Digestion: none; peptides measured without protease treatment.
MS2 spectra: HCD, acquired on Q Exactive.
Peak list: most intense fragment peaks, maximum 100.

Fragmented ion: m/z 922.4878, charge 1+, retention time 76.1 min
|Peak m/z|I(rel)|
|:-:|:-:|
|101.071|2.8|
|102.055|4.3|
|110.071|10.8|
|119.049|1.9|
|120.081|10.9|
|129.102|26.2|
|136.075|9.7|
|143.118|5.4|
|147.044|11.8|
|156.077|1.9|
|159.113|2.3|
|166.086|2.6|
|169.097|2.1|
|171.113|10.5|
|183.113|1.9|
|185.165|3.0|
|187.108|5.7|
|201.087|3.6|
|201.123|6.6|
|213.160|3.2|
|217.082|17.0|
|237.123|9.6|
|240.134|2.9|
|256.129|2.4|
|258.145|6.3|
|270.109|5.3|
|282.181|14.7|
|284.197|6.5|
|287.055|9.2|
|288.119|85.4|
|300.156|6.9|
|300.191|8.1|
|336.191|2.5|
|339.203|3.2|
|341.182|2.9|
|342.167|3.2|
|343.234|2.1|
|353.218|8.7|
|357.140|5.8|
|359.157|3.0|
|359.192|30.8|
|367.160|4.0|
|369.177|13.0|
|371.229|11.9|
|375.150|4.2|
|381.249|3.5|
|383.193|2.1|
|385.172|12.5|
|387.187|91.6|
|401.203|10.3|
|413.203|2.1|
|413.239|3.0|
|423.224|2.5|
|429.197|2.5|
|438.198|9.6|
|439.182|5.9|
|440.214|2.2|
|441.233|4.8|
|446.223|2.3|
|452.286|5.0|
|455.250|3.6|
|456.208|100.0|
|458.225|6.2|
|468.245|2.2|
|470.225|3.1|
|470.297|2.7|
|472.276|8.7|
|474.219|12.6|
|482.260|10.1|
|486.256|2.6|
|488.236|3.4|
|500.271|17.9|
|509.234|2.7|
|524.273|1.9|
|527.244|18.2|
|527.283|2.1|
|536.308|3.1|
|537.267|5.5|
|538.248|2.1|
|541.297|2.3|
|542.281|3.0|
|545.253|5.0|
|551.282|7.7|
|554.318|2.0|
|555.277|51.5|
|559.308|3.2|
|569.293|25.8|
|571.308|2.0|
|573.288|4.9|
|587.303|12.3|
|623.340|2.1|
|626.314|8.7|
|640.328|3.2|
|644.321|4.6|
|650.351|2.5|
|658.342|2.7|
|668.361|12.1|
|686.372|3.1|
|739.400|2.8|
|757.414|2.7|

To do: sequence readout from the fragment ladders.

The 1+ precursor ion, m/z 922.4878, has neutral mass 921.481 Da.

Take water plus a proton (19.018) as the start and read the y series from the C-terminus:
y1 166.086: +147.068 = F
y2 237.123: +71.037 = A
y3 336.191: +99.068 = V
y4 423.224: +87.033 = S
y5 536.308: +113.084 = L/I
From the final y ion to the full peptide (MH+): 386.18 = an unresolved gap

b ladder, starting at 1.007 for a proton, read from the N-terminus:
b2 217.082: +216.075 = a gap that fits C + L/I, or D + T, or E + S (order open)
b3 288.119: +71.037 = A
b4 387.187: +99.068 = V
b5 500.271: +113.084 = L/I
b6 587.303: +87.032 = S
b7 686.372: +99.069 = V
b8 757.414: +71.042 = A
Beyond the last b ion, up to the whole peptide (MH+, less water): 147.06 = F

These singly charged ions give only part of the sequence: (216.075 Da)AVLSVAF. Leu and Ile weigh the same, so both are written L.

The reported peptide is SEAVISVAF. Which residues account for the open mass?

216.075 Da is SE, whose residues add up to 216.075.
Whole peptide: calculated 921.481 Da, measured 921.481.

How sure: 99%
What each peak is:
m/z 102.055: imm(E)
m/z 120.081: imm(F)
m/z 166.086: y1
m/z 217.082: b2
m/z 237.123: y2
m/z 240.134: int SVA-H2O
m/z 258.145: int SVA
m/z 282.181: int VIS-H2O
m/z 284.197: int AVI
m/z 288.119: b3
m/z 300.156: int EAV
m/z 300.191: int VIS
m/z 336.191: y3
m/z 359.192: a4
m/z 369.177: b4-H2O
m/z 371.229: int AVIS
m/z 387.187: b4
m/z 413.239: int EAVI
m/z 423.224: y4
m/z 472.276: a5
m/z 482.260: b5-H2O
m/z 500.271: b5
m/z 536.308: y5
m/z 559.308: a6
m/z 569.293: b6-H2O
m/z 587.303: b6
m/z 668.361: b7-H2O
m/z 686.372: b7
m/z 739.400: b8-H2O
m/z 757.414: b8